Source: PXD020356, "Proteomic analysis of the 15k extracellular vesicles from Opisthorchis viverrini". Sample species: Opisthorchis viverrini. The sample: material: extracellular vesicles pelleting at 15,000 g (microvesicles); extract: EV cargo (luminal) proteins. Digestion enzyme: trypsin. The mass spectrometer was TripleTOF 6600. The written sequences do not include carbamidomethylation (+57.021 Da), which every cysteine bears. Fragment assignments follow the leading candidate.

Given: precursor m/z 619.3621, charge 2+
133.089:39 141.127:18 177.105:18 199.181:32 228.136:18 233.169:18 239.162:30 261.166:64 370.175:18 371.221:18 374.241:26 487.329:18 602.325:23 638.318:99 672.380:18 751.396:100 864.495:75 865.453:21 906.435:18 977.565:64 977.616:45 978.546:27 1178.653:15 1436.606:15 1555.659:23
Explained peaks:
751.40  y6+
638.32  y5+
864.50  y7+
977.57  y8+
374.24  b3+
487.33  b4+
233.17  a2+
Potential peptides: {"FLILLVDNYK": "90%"}
Chemical formula: C61H96N12O15 | Monoisotopic mass: 1236.7118 Da | Precursor error: -1.7 ppm | Intensity explained: 46% | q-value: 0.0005 | Organism: Opisthorchis viverrini | Measured neutral mass: 1236.710 Da | Order not shown by the fragments: F1-L2, V6-K10